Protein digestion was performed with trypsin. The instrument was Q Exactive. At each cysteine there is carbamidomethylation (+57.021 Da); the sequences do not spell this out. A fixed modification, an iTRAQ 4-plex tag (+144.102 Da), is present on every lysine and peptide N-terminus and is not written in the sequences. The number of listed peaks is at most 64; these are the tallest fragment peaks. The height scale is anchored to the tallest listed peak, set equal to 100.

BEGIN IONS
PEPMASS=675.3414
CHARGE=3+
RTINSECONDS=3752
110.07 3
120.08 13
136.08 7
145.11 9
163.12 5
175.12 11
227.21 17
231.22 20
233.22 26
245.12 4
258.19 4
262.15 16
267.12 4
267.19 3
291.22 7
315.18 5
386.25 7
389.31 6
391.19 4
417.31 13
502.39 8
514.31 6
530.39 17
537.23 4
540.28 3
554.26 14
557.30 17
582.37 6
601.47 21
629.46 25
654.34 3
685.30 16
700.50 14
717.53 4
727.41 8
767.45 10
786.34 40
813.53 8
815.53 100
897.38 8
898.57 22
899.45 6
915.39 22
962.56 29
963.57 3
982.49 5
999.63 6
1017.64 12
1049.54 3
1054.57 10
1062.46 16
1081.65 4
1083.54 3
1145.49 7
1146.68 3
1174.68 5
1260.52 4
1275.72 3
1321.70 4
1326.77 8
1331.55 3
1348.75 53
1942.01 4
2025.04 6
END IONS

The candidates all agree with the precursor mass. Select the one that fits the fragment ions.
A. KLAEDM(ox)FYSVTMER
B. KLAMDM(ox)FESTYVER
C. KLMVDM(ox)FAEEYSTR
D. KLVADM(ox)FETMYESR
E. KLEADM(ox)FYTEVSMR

Answer: D
Ion matches (b and y): 3 for A, 3 for B, 3 for C, 14 for D and 3 for E.

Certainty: 99%
Fragment assignments: 175.12: y1; 262.15: y2; 391.19: y3; 554.26: y4; 685.30: y5; 786.34: y6; 915.39: y7; 1062.46: y8; 417.31: b1; 530.39: b2; 629.46: b3; 700.50: b4; 815.53: b5; 962.56: b6; 245.12: y2-NH3; 537.23: y4-NH3; 897.38: y7-H2O; 1145.49: y9-CH4SO; 1260.52: y10-CH4SO; 898.57: b6-CH4SO; 1174.68: b8-CH4SO; 1275.72: b9-CH4SO; 1321.70: b9-H2O; 389.31: a1; 502.39: a2; 601.47: a3; 120.08: immonium F; 136.08: immonium Y; 145.11: whole tag